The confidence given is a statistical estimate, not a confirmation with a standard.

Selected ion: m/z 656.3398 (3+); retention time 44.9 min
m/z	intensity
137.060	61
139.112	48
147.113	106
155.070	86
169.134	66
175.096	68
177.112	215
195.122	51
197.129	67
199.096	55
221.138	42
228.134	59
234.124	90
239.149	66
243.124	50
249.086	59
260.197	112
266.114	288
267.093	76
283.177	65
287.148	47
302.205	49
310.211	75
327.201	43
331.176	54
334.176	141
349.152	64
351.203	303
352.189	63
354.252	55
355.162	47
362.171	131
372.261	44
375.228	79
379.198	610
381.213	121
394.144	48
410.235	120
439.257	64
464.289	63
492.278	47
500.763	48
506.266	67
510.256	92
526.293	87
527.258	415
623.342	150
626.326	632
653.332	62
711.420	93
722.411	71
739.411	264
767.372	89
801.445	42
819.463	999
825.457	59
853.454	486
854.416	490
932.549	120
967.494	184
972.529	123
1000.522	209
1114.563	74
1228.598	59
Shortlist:
#1 [Delta:H(2)C(2)]-RAGTDVINFLSNFMDLK, 80%
Peak labels:
* 147.113 = y1
* 260.197 = y2
* 375.228 = y3
* 506.266 = y4
* 653.332 = y5
* 767.372 = y6
* 854.416 = y7
* 967.494 = y8
* 1114.563 = y9
* 1228.598 = y10
* 527.258 = b5
* 626.326 = b6
* 739.411 = b7
* 853.454 = b8
* 1000.522 = b9
* 500.763 = b9 2+
* 711.420 = a7
* 825.457 = a8
* 972.529 = a9
* 327.201 = int(VIN)
* 349.152 = int(SNF)
* 394.144 = int(FMD)

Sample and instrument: Material from Ursus arctos arctos was analysed. The sample: material: blood plasma (EDTA); extract: 50K MWCO filter permeate. Protease: trypsin. MS/MS on Q Exactive HF, fragmentation by HCD.